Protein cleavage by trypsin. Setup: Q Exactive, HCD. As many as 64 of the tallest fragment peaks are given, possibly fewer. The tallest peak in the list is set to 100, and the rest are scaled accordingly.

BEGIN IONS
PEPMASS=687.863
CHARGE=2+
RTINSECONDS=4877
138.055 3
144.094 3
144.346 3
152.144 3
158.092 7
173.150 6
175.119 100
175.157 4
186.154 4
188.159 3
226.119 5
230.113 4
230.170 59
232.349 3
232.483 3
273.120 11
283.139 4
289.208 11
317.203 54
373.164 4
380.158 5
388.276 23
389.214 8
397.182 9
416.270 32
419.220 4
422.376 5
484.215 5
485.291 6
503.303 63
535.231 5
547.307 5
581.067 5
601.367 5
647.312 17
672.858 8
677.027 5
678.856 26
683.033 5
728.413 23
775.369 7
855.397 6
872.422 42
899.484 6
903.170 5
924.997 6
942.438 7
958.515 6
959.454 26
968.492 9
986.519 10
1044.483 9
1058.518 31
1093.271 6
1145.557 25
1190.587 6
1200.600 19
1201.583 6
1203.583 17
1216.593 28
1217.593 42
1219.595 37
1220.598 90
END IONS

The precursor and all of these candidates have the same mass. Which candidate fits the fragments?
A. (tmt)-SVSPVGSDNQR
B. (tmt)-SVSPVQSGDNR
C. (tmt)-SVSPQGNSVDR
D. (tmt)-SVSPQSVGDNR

C, sequence (tmt)-SVSPQGNSVDR. How many b and y ions match? 10 for A, 9 for B, 14 for C and 11 for D.

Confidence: 99%
Ion assignments: 175.119 y1; 389.214 y3; 647.312 y6; 775.369 y7; 872.422 y8; 959.454 y9; 1058.518 y10; 317.203 b1; 416.270 b2; 503.303 b3; 728.413 b5; 899.484 b7; 986.519 b8; 1200.600 b10; 158.092 y1-NH3; 273.120 y2-NH3; 855.397 y8-NH3; 485.291 b3-H2O; 968.492 b8-H2O; 289.208 a1; 388.276 a2; 958.515 a8; 678.856 p-H2O++; 226.119 internal PQ; 283.139 internal PQG; 397.182 internal PQGN; 484.215 internal PQGNS; 230.170 tag ion